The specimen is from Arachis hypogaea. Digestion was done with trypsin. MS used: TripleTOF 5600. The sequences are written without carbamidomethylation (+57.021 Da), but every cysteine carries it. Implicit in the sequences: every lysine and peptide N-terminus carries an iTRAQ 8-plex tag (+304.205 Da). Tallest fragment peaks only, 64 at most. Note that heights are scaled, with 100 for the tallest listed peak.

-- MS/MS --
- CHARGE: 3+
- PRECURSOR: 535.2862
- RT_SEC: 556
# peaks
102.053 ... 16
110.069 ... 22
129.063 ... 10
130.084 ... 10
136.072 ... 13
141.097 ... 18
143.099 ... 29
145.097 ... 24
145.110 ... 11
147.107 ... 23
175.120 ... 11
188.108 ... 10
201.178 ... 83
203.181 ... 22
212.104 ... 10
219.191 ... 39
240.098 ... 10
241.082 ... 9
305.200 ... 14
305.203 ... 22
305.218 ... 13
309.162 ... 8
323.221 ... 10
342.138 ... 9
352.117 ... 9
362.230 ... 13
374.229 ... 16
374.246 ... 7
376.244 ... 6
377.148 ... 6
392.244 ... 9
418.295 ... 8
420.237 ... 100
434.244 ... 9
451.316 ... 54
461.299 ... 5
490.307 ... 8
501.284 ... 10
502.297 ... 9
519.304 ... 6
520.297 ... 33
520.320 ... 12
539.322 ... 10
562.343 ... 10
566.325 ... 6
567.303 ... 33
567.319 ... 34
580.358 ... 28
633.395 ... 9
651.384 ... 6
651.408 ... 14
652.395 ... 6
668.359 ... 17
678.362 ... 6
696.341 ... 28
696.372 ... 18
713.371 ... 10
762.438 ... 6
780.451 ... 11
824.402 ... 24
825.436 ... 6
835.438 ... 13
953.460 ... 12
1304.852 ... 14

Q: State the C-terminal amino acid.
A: Lysine, written K.

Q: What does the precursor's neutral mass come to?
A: A neutral mass of 1602.837 Da follows from (m/z − 1.00728) × 3.

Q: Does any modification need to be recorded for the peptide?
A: Yes. The peptide carries the following: oxidation on M7.

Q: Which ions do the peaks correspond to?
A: 451.316 -> y1, 713.371 -> y3, 392.244 -> b1, 520.297 -> b2, 633.395 -> b3, 762.438 -> b4, 696.341 -> y3-NH3, 824.402 -> y4-H2O, 953.460 -> y5-H2O, 502.297 -> b2-H2O

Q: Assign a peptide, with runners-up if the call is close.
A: SQLEEDM[+15.9949]K
P(correct): 0.99

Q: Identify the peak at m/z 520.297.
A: Peak at m/z 520.297, assigned b2: the first 2 residues (SQ), charge 1+.

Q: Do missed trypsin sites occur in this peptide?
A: The peptide contains none.

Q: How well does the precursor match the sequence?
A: We calculate m/z 535.2868, so the error is -1.0 ppm.

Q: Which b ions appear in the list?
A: b1, b2, b3 and b4.